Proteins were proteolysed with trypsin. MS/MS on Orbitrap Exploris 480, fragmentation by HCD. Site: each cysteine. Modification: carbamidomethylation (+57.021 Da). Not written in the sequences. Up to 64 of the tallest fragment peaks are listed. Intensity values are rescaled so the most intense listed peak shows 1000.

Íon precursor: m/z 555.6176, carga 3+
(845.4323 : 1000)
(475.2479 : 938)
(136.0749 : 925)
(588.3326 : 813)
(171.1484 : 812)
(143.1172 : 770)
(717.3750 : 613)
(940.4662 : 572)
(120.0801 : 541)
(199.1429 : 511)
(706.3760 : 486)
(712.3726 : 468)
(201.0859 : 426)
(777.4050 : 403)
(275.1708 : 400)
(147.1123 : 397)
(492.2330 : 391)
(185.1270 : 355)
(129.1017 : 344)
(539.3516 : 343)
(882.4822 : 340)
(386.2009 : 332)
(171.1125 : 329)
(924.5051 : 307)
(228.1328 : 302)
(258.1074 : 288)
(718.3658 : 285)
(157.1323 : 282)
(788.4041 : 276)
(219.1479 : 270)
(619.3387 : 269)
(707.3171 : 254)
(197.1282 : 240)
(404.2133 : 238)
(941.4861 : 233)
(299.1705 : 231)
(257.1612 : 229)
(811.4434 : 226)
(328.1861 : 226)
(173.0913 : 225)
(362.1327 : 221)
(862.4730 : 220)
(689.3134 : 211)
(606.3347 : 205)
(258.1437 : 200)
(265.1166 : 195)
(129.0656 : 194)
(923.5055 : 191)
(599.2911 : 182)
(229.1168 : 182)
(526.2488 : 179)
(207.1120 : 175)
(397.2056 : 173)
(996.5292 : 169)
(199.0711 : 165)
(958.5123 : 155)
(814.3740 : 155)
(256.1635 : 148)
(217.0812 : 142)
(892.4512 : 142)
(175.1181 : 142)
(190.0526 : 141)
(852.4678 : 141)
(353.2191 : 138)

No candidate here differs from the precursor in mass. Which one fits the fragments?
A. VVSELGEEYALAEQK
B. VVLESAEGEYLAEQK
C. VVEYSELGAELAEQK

Answer C: VVEYSELGAELAEQK. b and y ions with a match: 6 for A, 6 for B and 12 for C.

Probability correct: 99%
Marked peaks:
y(8)	845.4323
y(4)	475.2479
imm. Y	136.0749
y(5)	588.3326
a(2)	171.1484
internal LG-CO	143.1172
y(6)	717.3750
b(2)	199.1429
internal AE	201.0859
y(2)	275.1708
y(1)	147.1123
internal LA	185.1270
y(1)-H2O	129.1017
y(3)-H2O	386.2009
internal LG	171.1125
internal EQ	258.1074
internal LA-CO	157.1323
y(7)	788.4041
b(6)	707.3171
y(3)	404.2133
y(9)-NH3	941.4861
y(2)-H2O	257.1612
b(3)	328.1861
internal AE-CO	173.0913
b(6)-H2O	689.3134
y(2)-NH3	258.1437
internal GA	129.0656
internal VE	229.1168
internal SE-H2O	199.0711
y(9)	958.5123
internal SE	217.0812